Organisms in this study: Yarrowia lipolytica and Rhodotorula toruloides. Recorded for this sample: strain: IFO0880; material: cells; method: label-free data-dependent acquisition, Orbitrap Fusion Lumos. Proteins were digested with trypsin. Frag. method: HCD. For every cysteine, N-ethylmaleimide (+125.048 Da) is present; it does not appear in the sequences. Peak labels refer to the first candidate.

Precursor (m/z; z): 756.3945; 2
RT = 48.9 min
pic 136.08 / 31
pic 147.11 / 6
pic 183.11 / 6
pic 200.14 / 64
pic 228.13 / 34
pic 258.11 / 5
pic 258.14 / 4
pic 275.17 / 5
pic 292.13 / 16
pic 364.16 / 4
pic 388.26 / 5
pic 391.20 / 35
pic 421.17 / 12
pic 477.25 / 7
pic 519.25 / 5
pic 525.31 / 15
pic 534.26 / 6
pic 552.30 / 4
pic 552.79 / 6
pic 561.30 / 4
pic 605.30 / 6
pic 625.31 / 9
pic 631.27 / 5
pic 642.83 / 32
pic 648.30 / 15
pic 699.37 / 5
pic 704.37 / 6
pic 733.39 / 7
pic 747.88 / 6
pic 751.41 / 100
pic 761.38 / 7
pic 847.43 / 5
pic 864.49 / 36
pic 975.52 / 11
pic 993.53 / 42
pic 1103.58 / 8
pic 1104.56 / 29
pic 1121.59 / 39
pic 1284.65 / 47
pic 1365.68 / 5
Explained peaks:
147.11 y1
275.17 y2
388.26 y3
525.31 y4
751.41 y6
864.49 y7
993.53 y8
1121.59 y9
561.30 y9++
1284.65 y10
642.83 y10++
699.37 y11++
228.13 b2
391.20 b3
519.25 b4
648.30 b5
761.38 b6
1365.68 b11
258.14 y2-NH3
733.39 y6-H2O
975.52 y8-H2O
1103.58 y9-H2O
1104.56 y9-NH3
552.30 y9-H2O++
552.79 y9-NH3++
631.27 b5-NH3
200.14 a2
747.88 p-NH3++
258.11 internal-QE
292.13 internal-YQ
364.16 internal-PEH
421.17 internal-YQE
477.25 internal-LPEH
534.26 internal-LYQE
605.30 internal-PEHLQ
136.08 Imm-Y
Putative peptide: NLYQELPEHLQK 99%
Molecular formula: C68H106N18O21
Monoisotopic mass: 1510.7780 Da
Explained intensity: 96%
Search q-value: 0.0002
Precursor neutral mass: 1510.774 Da
Order taken from the database: P7-E8